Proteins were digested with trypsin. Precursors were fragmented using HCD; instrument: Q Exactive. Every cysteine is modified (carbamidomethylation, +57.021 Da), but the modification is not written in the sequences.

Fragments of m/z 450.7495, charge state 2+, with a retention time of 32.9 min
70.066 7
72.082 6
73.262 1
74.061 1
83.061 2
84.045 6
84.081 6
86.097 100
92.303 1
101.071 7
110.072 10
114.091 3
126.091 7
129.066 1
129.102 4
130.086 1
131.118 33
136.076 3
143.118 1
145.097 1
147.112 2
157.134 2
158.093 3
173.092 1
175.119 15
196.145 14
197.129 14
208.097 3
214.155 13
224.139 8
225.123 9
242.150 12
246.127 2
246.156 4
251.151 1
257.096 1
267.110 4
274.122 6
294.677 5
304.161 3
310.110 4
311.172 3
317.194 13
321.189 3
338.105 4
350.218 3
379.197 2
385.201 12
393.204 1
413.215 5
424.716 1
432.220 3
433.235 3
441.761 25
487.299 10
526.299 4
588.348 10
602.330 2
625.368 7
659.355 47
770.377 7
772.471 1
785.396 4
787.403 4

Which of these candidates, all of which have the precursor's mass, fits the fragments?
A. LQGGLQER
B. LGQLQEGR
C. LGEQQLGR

Choice A, LQGGLQER. Matched b and y ions per candidate: 6 for A, 3 for B and 2 for C.

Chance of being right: 0.99
Peak annotations:
84.045 imm(E-18)
86.097 imm(L/I)
101.071 imm(Q)
158.093 y1-17
175.119 y1
214.155 a2
224.139 b2-18
225.123 b2-17
242.150 b2
304.161 y2
385.201 y7-18^2+
432.220 y3
602.330 y5
770.377 y7-17
787.403 y7